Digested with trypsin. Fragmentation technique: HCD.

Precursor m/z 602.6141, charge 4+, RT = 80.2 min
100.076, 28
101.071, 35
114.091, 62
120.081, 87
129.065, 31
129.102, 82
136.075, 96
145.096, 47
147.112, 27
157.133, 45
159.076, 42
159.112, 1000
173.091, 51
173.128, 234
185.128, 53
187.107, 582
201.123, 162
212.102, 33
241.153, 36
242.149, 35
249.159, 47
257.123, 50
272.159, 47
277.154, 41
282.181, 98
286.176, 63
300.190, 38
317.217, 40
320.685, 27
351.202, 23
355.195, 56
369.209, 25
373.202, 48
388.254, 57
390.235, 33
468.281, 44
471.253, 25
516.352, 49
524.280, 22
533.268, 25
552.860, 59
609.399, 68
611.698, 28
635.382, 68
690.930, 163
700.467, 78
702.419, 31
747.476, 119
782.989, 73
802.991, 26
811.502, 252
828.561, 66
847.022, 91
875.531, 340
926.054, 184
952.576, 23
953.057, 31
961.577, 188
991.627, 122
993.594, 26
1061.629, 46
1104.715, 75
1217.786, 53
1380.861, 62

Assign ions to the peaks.
147.11 is y1, 317.22 is y3, 159.11 is y3++, 388.25 is y4, 516.35 is y5, 700.47 is y7, 828.56 is y8, 991.63 is y9, 1104.72 is y10, 552.86 is y10++, 1217.79 is y11, 609.40 is y11++, 1380.86 is y12, 690.93 is y12++, 747.48 is y13++, 782.99 is y14++, 811.50 is y15++, 847.02 is y16++, 875.53 is y17++, 926.05 is y18++, 961.58 is y19++, 1061.63 is y21++, 187.11 is b2, 286.18 is b3, 373.20 is b4, 129.10 is y1-H2O, 300.19 is y3-NH3, 802.99 is y15-NH3++, 952.58 is y19-H2O++, 953.06 is y19-NH3++, 355.20 is b4-H2O, 468.28 is b5-H2O, 101.07 is int GA-CO, 129.07 is int GA, 145.10 is int AT-CO, 157.13 is int LA-CO, 159.08 is int TG, 173.09 is int AT, 173.13 is int SL-CO, 185.13 is int LA, 201.12 is int SL, 242.15 is int GAI, 249.16 is int IY-CO, 257.12 is int GAGA, 272.16 is int SLA, 277.15 is int IY, 390.24 is int IYL, 136.08 is imm(Y)

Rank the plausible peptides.
  SVVSLATGAGAIYLLYKAIKAGIK (almost certain, 99%)